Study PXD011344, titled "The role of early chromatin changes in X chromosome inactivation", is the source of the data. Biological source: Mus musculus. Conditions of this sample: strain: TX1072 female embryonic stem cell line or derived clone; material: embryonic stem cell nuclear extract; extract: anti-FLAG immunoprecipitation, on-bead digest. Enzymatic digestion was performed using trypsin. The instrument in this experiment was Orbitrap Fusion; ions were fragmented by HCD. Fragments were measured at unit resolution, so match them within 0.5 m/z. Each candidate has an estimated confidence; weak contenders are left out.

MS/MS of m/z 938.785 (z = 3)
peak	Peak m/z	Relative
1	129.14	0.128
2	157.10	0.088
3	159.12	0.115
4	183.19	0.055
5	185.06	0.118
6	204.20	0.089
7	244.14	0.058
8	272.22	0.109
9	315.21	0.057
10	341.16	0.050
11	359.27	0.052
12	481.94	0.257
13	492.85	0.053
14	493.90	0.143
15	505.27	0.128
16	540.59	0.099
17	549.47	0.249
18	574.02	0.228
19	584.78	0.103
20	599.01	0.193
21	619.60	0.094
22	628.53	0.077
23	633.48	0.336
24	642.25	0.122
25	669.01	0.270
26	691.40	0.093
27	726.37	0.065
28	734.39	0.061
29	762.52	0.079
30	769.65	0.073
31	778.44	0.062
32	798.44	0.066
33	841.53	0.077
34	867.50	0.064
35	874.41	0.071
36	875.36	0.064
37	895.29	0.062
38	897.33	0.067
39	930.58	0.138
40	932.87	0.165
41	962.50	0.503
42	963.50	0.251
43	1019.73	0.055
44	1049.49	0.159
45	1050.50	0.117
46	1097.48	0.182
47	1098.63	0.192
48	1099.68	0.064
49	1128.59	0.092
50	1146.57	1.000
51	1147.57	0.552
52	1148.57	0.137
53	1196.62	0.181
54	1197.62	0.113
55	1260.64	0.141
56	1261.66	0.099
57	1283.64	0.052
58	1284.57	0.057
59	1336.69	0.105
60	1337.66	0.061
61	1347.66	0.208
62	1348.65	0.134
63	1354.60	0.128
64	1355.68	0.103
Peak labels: 204.20 -> y2, 505.27 -> y5, 691.40 -> y7, 762.52 -> y8, 962.50 -> y10, 481.94 -> y10^2, 1049.49 -> y11, 1146.57 -> y12, 574.02 -> y12^2, 1260.64 -> y13, 1347.66 -> y14, 726.37 -> b6, 841.53 -> b7, 1097.48 -> b9, 549.47 -> b9^2, 1196.62 -> b10, 599.01 -> b10^2, 1283.64 -> b11, 642.25 -> b11^2, 1354.60 -> b12, 734.39 -> b13^2, 129.14 -> y1-18, 315.21 -> y3-18, 1128.59 -> y12-18, 633.48 -> b11-18^2, 1336.69 -> b12-18, 874.41 -> b16-18^2, 272.22 -> a2, 932.87 -> prec-18^3, 159.12 -> W immonium, 963.50 -> y10 M+1, 1050.50 -> y11 M+1, 1147.57 -> y12 M+1, 1197.62 -> b10 M+1, 1261.66 -> y13 M+1, 1348.65 -> y14 M+1, 1355.68 -> b12 M+1
Sequence: LWTHTSDQQVSAISNPSPCASVTAEGK
Match probability: 99%
Elemental formula: C119H188N34O43S | Backbone bonds with an ion: 15 of 26 | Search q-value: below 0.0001 | Protein's organism: Mus musculus | Precursor neutral mass: 2813.333 Da